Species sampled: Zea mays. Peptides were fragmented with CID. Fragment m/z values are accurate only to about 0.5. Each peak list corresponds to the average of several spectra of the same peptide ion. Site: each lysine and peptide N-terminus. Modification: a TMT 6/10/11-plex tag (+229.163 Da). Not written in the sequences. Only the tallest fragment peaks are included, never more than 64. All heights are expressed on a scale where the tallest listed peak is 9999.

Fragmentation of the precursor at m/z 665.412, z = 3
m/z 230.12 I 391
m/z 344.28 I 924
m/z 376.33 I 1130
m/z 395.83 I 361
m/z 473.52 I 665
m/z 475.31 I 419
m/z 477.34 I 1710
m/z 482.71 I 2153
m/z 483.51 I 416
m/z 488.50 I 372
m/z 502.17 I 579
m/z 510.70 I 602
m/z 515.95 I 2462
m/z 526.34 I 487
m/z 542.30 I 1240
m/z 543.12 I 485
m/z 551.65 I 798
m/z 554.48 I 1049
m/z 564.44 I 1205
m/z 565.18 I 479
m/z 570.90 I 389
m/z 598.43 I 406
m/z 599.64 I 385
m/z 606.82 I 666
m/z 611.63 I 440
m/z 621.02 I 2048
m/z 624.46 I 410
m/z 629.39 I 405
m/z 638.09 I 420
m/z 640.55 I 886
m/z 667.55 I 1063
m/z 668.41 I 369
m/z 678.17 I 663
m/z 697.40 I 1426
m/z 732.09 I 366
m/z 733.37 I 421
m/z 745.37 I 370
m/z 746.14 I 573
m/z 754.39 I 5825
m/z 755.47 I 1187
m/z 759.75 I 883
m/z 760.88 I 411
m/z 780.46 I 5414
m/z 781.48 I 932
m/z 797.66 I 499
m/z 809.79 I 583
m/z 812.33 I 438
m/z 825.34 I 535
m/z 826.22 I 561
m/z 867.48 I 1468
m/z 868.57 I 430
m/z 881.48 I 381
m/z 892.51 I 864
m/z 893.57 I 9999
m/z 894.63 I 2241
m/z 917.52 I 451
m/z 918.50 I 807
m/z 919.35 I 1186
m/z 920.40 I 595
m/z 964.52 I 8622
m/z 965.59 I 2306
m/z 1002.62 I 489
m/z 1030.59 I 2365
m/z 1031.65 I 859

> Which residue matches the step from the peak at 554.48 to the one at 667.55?
The gap amounts to 113.07; the matching residue is leucine or isoleucine (L/I) at residue mass 113.08.

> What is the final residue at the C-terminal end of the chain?
K (lysine).

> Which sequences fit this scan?
* NPILLLHPLGGYTK [99%]

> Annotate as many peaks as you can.
893.57: b6, 964.52: y7, 754.39: y5, 780.46: b5, 515.95: b7++, 1030.59: b7, 965.59: y7 M+1, 894.63: b6 M+1, 482.71: y7++, 621.02: b9++, 477.34: y2, 867.48: y6, 697.40: y4, 542.30: y8-H2O++, 564.44: b8++, 755.47: y5 M+1, 376.33: y1, 667.55: b4, 554.48: b3, 781.48: b5 M+1, 344.28: b1, 640.55: y3 or b10-H2O++, 759.75: b12++, 1031.65: b7 M+1, 826.22: y13++, 526.34: a3, 868.57: y6 M+1, 668.41: b4 M+1

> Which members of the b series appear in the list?
b1, b3, b4, b5, b6, b7, b8, b9 and b12.

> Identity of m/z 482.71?
mz=482.71; ion=y7++; description=the last 7 residues (PLGGYTK), charge 2+

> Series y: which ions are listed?
y1, y2, y4, y5, y6, y7 and y13.